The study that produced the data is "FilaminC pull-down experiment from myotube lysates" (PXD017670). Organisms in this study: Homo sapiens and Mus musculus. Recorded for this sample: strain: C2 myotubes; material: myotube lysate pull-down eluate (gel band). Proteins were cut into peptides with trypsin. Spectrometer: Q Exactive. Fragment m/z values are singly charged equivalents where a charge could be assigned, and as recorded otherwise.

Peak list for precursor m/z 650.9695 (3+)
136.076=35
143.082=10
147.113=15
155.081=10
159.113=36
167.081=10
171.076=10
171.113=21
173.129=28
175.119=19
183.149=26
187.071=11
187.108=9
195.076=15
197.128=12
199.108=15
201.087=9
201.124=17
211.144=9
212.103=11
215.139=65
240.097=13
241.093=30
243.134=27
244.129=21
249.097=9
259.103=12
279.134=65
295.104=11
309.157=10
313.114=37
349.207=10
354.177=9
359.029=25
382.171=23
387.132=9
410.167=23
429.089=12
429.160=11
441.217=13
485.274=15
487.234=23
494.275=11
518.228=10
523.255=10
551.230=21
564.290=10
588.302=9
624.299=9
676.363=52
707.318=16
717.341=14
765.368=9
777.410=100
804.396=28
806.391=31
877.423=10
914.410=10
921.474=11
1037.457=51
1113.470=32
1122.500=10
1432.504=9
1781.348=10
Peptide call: LEQM[+15.9949]PSKEDAVEHFM[+15.9949]K
Estimated probability: 90%
Formula: C83H131N21O29S2; Intensity explained: 16%
Fragment annotation:
147.11,y1 +K
441.22,y3 +FM[+15.9949]
707.32,y5 +EH
806.39,y6 +V
877.42,y7 +A
717.34,y12²⁺
243.13,b2 +LE
518.23,b4 +QM[+15.9949]
215.14,a2